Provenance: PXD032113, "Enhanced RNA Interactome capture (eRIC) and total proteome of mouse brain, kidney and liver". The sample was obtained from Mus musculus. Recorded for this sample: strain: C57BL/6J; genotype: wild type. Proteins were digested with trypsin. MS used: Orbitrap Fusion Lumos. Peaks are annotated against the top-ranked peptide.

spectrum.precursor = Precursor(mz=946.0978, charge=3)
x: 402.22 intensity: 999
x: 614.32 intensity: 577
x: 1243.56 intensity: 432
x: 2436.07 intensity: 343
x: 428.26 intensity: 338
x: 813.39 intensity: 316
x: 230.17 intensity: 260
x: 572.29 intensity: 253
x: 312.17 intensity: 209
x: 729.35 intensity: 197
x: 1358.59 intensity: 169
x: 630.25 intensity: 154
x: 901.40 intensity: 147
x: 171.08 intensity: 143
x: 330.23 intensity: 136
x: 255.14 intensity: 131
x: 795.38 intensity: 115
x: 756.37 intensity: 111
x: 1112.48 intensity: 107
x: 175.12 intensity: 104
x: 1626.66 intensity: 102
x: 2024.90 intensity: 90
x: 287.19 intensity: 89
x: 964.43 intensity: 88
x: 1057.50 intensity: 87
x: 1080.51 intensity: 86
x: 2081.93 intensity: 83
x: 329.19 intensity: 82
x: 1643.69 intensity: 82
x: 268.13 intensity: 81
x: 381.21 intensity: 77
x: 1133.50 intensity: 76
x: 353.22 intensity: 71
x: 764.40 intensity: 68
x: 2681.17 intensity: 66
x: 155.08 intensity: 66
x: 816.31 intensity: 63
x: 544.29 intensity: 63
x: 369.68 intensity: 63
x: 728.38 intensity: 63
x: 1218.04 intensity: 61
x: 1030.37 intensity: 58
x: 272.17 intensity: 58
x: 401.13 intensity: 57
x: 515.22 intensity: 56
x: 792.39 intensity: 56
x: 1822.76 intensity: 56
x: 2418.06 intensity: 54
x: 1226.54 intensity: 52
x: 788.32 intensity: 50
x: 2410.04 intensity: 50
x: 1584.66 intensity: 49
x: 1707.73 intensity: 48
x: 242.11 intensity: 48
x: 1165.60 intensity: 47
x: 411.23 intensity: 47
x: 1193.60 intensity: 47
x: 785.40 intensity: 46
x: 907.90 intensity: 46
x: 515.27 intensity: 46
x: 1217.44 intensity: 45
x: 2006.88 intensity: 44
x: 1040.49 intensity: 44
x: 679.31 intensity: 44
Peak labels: 155.08 [internal GP], 171.08 [internal P[Oxidation]G], 175.12 [y1], 230.17 [cleaved tag], 242.11 [internal GPS], 255.14 [y2-NH3], 268.13 [internal P[Oxidation]GP], 272.17 [y2], 287.19 [b1], 312.17 [y3-NH3], 329.19 [y3], 381.21 [internal PP[Oxidation]GI], 401.13 [internal P[Oxidation]GDD], 402.22 [b2], 411.23 [y4-NH3], 428.26 [y4], 515.27 [b3], 544.29 [a4], 572.29 [b4], 614.32 [y6], 728.38 [a6], 729.35 [y7], 756.37 [b6], 785.40 [a7], 795.38 [b7-H2O], 813.39 [b7], 901.40 [y9], 1057.50 [y10], 1080.51 [b10], 1165.60 [a11], 1193.60 [b11], 1218.04 [y25(2+)], 1226.54 [y12-NH3], 1243.56 [y12], 1358.59 [y13], 1626.66 [y16-NH3], 1643.69 [y16], 2006.88 [y20-NH3]
Top candidate: [TMT6plex]-GDP[Oxidation]GPSGPP[Oxidation]GIP[Oxidation]GDDGERGDDGEVGPR (prob. 70%)